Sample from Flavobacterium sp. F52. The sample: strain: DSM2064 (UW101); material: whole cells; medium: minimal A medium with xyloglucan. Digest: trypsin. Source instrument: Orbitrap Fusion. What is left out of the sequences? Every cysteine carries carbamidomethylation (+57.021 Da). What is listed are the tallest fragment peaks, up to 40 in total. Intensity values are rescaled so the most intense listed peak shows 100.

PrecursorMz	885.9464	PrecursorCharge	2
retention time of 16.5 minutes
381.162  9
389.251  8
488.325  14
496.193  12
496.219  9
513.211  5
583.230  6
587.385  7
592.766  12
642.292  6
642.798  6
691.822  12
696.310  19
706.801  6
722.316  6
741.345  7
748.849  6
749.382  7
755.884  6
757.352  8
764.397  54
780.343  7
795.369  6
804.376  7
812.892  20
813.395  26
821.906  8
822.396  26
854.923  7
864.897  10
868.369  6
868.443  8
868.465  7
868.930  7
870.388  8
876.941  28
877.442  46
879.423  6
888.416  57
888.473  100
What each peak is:
389.251  y3
488.325  y4
587.385  y5
764.397  y13²⁺
381.162  b3
496.193  b4
583.230  b5
696.310  b6
592.766  b10²⁺
642.292  b11²⁺
691.822  b12²⁺
748.849  b13²⁺
812.892  b14²⁺
755.884  y13-NH3²⁺
804.376  b14-NH3²⁺
876.941  precursor-H2O²⁺
877.442  precursor-NH3²⁺
642.798  b11²⁺+i
813.395  b14²⁺+i
Proposed peptide: GWHDSISHTYVVNKK 70%; or GWHDSLSHTYVVNKK 30%